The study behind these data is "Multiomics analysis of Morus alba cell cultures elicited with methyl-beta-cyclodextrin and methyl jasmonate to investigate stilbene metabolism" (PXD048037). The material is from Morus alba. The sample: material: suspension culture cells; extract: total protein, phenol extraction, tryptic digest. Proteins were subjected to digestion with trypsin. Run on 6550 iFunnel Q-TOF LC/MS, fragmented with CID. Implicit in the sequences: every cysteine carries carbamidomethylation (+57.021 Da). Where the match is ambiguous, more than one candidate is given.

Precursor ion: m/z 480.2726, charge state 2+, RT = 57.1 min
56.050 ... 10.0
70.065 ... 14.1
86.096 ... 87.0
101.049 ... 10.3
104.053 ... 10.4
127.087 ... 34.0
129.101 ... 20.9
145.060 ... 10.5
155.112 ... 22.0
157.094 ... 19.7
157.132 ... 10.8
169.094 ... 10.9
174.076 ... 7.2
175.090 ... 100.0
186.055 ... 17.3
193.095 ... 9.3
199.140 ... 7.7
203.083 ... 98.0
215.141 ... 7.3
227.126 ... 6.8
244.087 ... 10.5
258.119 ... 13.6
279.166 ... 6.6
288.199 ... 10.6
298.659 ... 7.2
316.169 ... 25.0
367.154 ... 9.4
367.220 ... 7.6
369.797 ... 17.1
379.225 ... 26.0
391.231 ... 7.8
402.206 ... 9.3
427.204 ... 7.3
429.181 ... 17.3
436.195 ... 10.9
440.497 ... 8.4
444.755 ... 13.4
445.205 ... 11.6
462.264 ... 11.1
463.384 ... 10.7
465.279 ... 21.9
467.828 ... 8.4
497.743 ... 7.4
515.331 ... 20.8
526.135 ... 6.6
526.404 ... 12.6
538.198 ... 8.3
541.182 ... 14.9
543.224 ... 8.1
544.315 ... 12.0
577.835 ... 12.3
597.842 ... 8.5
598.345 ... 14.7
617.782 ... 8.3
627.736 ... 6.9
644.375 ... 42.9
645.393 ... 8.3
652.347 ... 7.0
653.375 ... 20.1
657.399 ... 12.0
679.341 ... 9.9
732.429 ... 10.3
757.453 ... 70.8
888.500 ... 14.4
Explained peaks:
288.199  y2 +LR
515.331  y4 +NI
644.375  y5 +E
757.453  y6 +L
379.225  y6^2
888.500  y7 +M
444.755  y7^2
203.083  b2 +AM
316.169  b3 +L
445.205  b4 +E
427.204  b4-H2O
175.090  a2
86.096  L/I immonium
104.053  M immonium
Putative peptide: AMLENILR [0.95]
Chemical formula: C41H74N12O12S; Mass error: +3.8 ppm; Share of listed intensity explained: 48%; Backbone bonds with an ion: 5 of 7; Source protein: inositol-3-phosphate synthase (L484_016608, W9R7H5); Order not fixed by the main ion series: N5-I6, L7-R8